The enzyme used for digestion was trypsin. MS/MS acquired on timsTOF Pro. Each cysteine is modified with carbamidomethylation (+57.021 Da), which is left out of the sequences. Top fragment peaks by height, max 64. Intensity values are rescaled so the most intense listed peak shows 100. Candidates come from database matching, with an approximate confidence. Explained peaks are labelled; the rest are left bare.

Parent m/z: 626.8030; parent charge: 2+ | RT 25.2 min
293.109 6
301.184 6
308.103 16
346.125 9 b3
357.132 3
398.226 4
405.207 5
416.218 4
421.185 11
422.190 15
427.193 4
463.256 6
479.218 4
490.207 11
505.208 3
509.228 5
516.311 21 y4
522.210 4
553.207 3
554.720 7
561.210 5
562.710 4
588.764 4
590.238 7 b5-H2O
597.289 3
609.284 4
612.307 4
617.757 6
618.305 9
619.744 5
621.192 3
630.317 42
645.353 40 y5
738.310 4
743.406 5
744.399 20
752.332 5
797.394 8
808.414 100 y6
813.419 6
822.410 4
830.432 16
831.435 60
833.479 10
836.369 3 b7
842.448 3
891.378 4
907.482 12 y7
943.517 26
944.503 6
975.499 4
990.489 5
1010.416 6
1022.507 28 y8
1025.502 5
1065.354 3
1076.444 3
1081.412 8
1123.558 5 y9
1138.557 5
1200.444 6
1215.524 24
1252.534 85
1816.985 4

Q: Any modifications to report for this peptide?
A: The answer is no.

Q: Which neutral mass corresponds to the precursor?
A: With 1.00728 as the proton mass, (m/z − 1.00728) × 2 = 1251.591 Da.

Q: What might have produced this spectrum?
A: ETDVYEVEIR (99%)
Likely interfering peptide: CFISIGTGNPGK (2+), giving y3 301.184, b2 308.103, b3 421.185, y7 630.317, y9 830.432, y10 943.517